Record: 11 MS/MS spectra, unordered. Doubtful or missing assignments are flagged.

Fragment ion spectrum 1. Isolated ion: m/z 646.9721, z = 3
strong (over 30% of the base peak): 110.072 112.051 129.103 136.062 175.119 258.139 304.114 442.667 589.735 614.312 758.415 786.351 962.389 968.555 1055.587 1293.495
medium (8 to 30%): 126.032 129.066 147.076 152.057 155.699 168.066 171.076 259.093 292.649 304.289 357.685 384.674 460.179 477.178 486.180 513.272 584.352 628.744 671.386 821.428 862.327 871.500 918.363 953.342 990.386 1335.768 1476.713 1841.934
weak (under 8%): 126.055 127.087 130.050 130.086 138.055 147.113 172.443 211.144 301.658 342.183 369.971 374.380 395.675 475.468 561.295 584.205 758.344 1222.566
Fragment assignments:
y(1) +R	175.12
y(5)	584.35
y(6) +S	671.39
y(7) +S	758.42
y(8) +L	871.50
y(9) +P	968.56
y(10) +S	1055.59
b(4)^2	258.14
b(7)^2 +S[Phospho]SD	442.67
b(8)^2 +S	486.18
b(5)-H3PO4^2	292.65
b(7)-H3PO4	786.35
b(8)-H2O	953.34
b(8)-H2O^2	477.18
prec-H3PO4^3	614.31
Possible sequences:
  SRRDS[Phospho]SDSPLSSPNVVR (0.70)
  S[Phospho]RRDSSDSPLSSPNVVR (0.20)
  SRRDSS[Phospho]DSPLSSPNVVR (0.10)
Protein match: Adenomatous polyposis coli protein (A0A913X897)

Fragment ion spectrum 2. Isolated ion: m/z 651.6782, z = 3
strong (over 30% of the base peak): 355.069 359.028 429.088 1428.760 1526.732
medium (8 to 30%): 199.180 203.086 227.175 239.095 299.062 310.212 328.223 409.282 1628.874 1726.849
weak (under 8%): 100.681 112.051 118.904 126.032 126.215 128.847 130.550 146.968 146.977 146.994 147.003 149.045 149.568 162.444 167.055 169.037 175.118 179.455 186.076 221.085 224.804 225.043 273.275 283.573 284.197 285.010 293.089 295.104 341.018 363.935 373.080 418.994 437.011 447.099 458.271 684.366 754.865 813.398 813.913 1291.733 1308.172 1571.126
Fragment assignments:
y(1) +R	175.12
y(4) +SPV	458.27
y(6) +PE	684.37
y(13)	1526.73
y(14)^2 +V	813.40
y(15) +T	1726.85
b(2) +II	227.18
b(3) +T	328.22
y(13)-H3PO4	1428.76
y(13)-H2O^2	754.87
y(15)-H3PO4	1628.87
b(3)-H2O	310.21
b(4)-H2O	409.28
a(2)	199.18
y(14)^2 13C	813.91
Possible sequences:
  IITVPVERPPS[Phospho]PESPVR (0.90)
Formula: C84H142N23O28P
Calculated monoisotopic mass: 1952.0132 Da
Precursor mass error: -0.2 ppm
Backbone bonds with an ion: 6 of 16
Protein match: USP6 N-terminal-like protein (A0A913XDH8)

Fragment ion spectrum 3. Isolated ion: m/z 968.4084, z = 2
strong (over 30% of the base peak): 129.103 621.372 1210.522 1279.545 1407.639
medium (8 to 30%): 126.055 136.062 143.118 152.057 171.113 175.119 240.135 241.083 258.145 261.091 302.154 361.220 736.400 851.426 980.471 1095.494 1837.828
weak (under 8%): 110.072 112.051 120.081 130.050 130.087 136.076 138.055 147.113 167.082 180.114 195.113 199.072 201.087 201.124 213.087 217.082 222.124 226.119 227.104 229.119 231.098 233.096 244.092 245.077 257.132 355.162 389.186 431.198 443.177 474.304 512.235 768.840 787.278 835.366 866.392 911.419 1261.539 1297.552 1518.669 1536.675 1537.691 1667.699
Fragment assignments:
y(1) +R	175.12
y(3) +SV	361.22
y(4) +L	474.30
y(5) +F	621.37
y(6) +D	736.40
y(7) +D	851.43
y(8) +E	980.47
y(9) +D	1095.49
y(10) +D	1210.52
b(2) +AV	171.11
b(3) +M	302.15
b(4) +E	431.20
y(11)-H3PO4	1279.55
y(12)-H3PO4	1407.64
y(13)-H3PO4	1536.68
y(13)-H3PO4^2	768.84
a(2)	143.12
internal-LS	201.12
internal-DE-CO	217.08
internal-ME-CO	233.10
internal-EK-H2O	240.14
internal-DE	245.08
internal-EK	258.15
internal-ME	261.09
internal-MEK	389.19
imm(F)	120.08
Possible sequences:
  AVMEKS[Phospho]DDEDDFLSVR (0.99)
Formula: C77H123N20O34PS
Calculated monoisotopic mass: 1934.7969 Da
Precursor mass error: +2.8 ppm
Backbone bonds with an ion: 12 of 15

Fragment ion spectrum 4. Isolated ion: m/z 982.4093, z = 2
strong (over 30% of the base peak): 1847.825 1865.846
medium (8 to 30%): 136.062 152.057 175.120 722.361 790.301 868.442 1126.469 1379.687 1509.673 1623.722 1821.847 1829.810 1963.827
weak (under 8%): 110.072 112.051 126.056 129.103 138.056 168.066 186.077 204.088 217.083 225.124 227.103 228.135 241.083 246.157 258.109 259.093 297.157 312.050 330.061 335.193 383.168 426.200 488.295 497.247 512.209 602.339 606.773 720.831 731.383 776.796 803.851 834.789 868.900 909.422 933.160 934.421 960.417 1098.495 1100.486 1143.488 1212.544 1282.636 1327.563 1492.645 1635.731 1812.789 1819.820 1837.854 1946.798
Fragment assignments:
y(1) +R	175.12
y(2) +A	246.16
y(4) +NK	488.30
y(5) +N	602.34
y(6) +E	731.38
y(7) +H	868.44
y(9) +DD	1098.50
y(10) +N	1212.54
y(10)^2	606.77
y(11) +D	1327.56
y(12)^2 +L	720.83
y(13)-H3PO4	1509.67
y(14)-H3PO4	1623.72
y(15)-H3PO4^2	868.90
b(2)-H2O	225.12
b(4)-H3PO4	426.20
prec	1963.83
imm(H)	110.07
Possible sequences:
  [Acetyl]-SLNS[Phospho]LDNDDHENNKAR (0.95)
Formula: C74H119N26O35P
Calculated monoisotopic mass: 1962.8069 Da
Precursor mass error: -1.4 ppm
Backbone bonds with an ion: 10 of 15
Protein match: USP6 N-terminal-like protein (A0A913XDH8)

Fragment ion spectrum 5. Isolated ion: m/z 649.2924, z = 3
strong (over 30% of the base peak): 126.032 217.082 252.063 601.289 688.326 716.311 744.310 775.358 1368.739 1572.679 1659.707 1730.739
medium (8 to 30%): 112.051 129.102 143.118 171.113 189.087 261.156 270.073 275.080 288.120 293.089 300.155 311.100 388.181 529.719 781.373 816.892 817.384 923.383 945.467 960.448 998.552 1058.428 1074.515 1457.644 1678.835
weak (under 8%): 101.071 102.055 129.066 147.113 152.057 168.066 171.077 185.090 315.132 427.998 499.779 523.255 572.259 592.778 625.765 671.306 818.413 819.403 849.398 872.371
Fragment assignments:
y(1) +K	147.11
y(2) +N	261.16
y(6)	688.33
y(7) +S	775.36
y(7)^2	388.18
y(9) +GI	945.47
y(10) +E	1074.52
b(6)	744.31
b(7) +Q	872.37
b(9) +EG	1058.43
b(9)^2	529.72
y(1)-H2O	129.10
y(6)-NH3	671.31
y(11)-H2O^2	592.78
b(9)-H3PO4	960.45
a(6)	716.31
internal-EGI	300.16
internal-QEG	315.13
imm(Q)	101.07
imm(E)	102.06
Possible sequences:
  TQHS[Phospho]PIQEGISPSQDNK (0.90)
  T[Phospho]QHSPIQEGISPSQDNK (0.10)
Formula: C77H125N24O33P
Calculated monoisotopic mass: 1944.8578 Da
Precursor mass error: -1.3 ppm
Backbone bonds with an ion: 8 of 16
Protein match: dCMP deaminase (A0A913XIQ5)

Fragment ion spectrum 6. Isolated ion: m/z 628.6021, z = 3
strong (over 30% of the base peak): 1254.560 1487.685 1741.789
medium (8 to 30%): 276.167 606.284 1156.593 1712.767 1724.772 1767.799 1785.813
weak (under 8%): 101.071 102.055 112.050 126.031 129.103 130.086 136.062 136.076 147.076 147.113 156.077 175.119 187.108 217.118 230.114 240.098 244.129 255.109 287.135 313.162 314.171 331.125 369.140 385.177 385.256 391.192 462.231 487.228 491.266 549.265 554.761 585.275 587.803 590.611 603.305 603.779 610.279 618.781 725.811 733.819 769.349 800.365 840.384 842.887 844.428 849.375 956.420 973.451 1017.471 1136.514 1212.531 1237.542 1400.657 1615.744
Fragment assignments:
y(1) +R	175.12
y(2) +T	276.17
y(3) +D	391.19
y(4) +A	462.23
y(5) +S	549.27
y(6) +G	606.28
y(7) +Y	769.35
y(7)^2	385.18
y(8) +A	840.38
y(13)	1400.66
y(14) +S	1487.69
y(15) +Q	1615.74
y(16)-H3PO4^2	842.89
b(10)-H3PO4	1017.47
internal-GSAD	331.13
imm(Q)	101.07
imm(Y)	136.08
Possible sequences:
  TS[Phospho]QSSRPYGAYGSADTR (0.75)
  TSQS[Phospho]SRPYGAYGSADTR (0.10)
  TSQSS[Phospho]RPYGAYGSADTR (0.05)

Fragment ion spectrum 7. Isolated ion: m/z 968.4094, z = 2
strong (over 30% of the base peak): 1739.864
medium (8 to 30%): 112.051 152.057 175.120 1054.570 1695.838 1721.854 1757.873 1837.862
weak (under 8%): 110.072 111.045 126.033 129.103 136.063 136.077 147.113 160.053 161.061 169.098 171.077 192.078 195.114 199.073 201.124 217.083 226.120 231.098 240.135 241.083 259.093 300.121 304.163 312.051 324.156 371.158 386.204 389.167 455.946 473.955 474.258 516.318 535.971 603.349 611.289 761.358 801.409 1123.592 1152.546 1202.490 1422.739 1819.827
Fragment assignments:
y(1) +R	175.12
y(2) +E	304.16
y(4) +LV	516.32
y(5) +S	603.35
y(9)	1152.55
b(4)	389.17
y(3)-NH3	386.20
y(7)-H3PO4	801.41
y(9)-H3PO4	1054.57
y(10)-H3PO4^2	611.29
b(2)-H2O	171.08
b(3)-H2O	300.12
b(4)-H2O	371.16
Possible sequences:
  TSEAVES[Phospho]PRS[Phospho]ESLVER (0.80)
  TSEAVES[Phospho]PRSES[Phospho]LVER (0.05)

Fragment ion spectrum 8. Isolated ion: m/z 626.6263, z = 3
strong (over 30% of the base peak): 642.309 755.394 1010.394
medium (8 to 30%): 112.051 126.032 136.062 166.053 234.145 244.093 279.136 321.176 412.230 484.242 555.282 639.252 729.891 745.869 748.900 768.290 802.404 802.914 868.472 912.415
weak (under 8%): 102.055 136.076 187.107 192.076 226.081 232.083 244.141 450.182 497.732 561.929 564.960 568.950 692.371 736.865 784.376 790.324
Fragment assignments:
y(2) +SK	234.15
y(3) +S	321.18
y(4) +Y	484.24
y(5) +A	555.28
y(6) +S	642.31
y(7) +L	755.39
y(8) +I	868.47
b(2) +RS	244.14
b(5) +S[Phospho]VE	639.25
b(6) +E	768.29
b(8) +NQ	1010.39
b(4)-H3PO4	412.23
b(8)-H3PO4	912.42
internal-EN-H2O	226.08
internal-EN	244.09
imm(E)	102.06
imm(Y)	136.08
Possible sequences:
  RSS[Phospho]VEENQILSAYSSK (0.75)
  RS[Phospho]SVEENQILSAYSSK (0.20)
Protein match: DUF4549 domain-containing protein (A0A913YJH0)

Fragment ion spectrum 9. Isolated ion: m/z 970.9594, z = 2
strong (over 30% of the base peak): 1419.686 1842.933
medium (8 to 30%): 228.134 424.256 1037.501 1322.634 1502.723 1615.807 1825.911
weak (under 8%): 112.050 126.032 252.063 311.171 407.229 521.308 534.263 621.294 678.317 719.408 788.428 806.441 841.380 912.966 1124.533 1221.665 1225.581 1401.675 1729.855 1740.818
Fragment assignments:
y(6)	534.26
y(7) +S	621.29
y(8) +G	678.32
y(9) +Y	841.38
y(11) +PV	1037.50
y(12) +S	1124.53
y(13) +T	1225.58
y(14) +P	1322.63
y(15) +P	1419.69
b(2) +LN	228.13
y(15)-H2O	1401.68
y(16)-H3PO4	1502.72
y(17)-H3PO4	1615.81
y(18)-H3PO4	1729.86
b(4)-H3PO4	424.26
b(5)-H3PO4	521.31
b(7)-H3PO4	719.41
b(8)-H3PO4	806.44
Possible sequences:
  LNIT[Phospho]PPTSPVYGSGGASSR (0.99)
Formula: C80H130N23O31P
Calculated monoisotopic mass: 1939.9041 Da
Precursor mass error: +0.1 ppm
Backbone bonds with an ion: 10 of 18
Protein match: Lamin (A0A913XHC1)

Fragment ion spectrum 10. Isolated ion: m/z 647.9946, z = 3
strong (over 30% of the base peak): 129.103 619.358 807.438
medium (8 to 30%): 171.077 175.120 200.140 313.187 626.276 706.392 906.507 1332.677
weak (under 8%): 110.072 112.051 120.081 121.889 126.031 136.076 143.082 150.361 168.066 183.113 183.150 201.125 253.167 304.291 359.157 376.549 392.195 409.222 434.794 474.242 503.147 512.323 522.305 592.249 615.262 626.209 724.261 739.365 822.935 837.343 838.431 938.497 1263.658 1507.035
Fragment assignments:
y(1) +R	175.12
y(3) +SF	409.22
y(4) +I	522.31
y(5) +P	619.36
y(6) +S	706.39
y(7) +T	807.44
y(8) +V	906.51
y(11) +DEL	1263.66
b(2) +AK	200.14
b(5) +PSK	512.32
y(3)-NH3	392.20
y(12)-H3PO4	1332.68
y(15)-H3PO4^2	822.94
b(2)-NH3	183.11
b(9)-H3PO4	938.50
internal-VT	201.13
internal-KPS	313.19
internal-PSKS[Phospho]DE	724.26
imm(F)	120.08
Possible sequences:
  AKPSKS[Phospho]DELVTSPISFR (0.90)
  AKPS[Phospho]KSDELVTSPISFR (0.10)
Formula: C82H137N22O30P
Calculated monoisotopic mass: 1940.9609 Da
Precursor mass error: +0.6 ppm
Backbone bonds with an ion: 10 of 16
Protein match: Uncharacterized protein (A0A913XPY2)

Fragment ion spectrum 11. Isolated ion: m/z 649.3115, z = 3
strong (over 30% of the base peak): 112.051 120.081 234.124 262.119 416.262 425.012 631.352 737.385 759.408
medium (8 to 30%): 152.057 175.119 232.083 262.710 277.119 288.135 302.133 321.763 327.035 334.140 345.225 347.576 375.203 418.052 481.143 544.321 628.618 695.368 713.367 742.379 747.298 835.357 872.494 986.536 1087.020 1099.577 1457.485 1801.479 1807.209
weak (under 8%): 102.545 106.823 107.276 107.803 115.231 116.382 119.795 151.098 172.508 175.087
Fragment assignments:
y(1) +R	175.12
y(3) +AV	345.23
y(4) +A	416.26
y(5) +Q	544.32
y(6) +S	631.35
y(7) +Q	759.41
y(8) +L	872.49
y(9) +N	986.54
b(2) +NF	262.12
b(3) +L	375.20
y(7)-NH3	742.38
y(10)-H2O	1099.58
a(2)	234.12
imm(F)	120.08
Possible sequences:
  NFLSSS[Phospho]LMNLQSQAAVR (0.55)
  NFLSS[Phospho]SLMNLQSQAAVR (0.35)
  NFLS[Phospho]SSLMNLQSQAAVR (0.10)
Protein match: Major facilitator superfamily domain-containing protein 12-like (A0A913YMJ6)

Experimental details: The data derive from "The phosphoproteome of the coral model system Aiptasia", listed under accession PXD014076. The sample was sourced from Exaiptasia diaphana. Phosphoproteomics of the sea anemone Aiptasia comparing aposymbiotic (symbiont-free) and symbiotic anemones. The protease used was trypsin. Multiply charged fragments may be listed at their singly charged m/z, since the data were charge-deconvoluted.